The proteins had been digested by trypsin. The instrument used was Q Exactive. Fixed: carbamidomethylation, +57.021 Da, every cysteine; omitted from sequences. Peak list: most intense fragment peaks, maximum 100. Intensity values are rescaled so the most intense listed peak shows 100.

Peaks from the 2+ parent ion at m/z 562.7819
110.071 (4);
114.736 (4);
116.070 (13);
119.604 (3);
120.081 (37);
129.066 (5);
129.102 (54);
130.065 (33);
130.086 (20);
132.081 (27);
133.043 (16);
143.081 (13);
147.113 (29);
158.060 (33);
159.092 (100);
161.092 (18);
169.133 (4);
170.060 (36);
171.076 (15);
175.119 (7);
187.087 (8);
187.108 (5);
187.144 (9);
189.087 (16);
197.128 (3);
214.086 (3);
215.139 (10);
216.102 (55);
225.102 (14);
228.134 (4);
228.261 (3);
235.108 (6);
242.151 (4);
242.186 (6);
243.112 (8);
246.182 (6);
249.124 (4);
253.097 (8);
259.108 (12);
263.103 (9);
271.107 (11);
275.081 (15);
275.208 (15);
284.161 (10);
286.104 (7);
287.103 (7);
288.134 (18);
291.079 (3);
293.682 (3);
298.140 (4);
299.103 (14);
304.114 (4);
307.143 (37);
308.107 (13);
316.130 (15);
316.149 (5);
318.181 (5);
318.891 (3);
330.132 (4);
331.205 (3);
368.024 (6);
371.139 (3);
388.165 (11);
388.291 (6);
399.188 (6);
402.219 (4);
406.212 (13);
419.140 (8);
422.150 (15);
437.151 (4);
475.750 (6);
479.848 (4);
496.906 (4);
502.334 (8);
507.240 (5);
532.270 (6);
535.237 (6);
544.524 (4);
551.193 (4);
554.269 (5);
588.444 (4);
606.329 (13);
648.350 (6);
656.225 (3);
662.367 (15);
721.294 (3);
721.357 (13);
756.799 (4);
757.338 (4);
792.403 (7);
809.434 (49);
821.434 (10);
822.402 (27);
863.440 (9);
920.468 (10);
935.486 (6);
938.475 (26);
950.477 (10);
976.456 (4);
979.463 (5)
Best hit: WEFCNLKK (confidence 99%)
Molecular formula: C52H77N13O13S | Monoisotopic mass: 1123.5485 Da | Cleavages seen: 7 of 7 | Neutral mass: 1123.549 Da | Residues whose order the peaks leave open: none
Labelled peaks:
| m/z | ion |
|---|---|
| 120.08 | imm(F) |
| 129.10 | y1-H2O |
| 130.09 | y1-NH3 |
| 133.04 | imm(C(cam)) |
| 147.11 | y1 |
| 159.09 | imm(W) |
| 275.21 | y2 |
| 288.13 | a2 |
| 316.13 | b2 |
| 388.17 | int CNL |
| 388.29 | y3 |
| 419.14 | int EFC-H2O |
| 422.15 | int FCN |
| 437.15 | int EFC |
| 502.33 | y4 |
| 535.24 | int FCNL |
| 551.19 | int EFCN |
| 554.27 | p-NH3²⁺ |
| 662.37 | y5 |
| 792.40 | y6-NH3 |
| 809.43 | y6 |
| 920.47 | y7-H2O |
| 938.48 | y7 |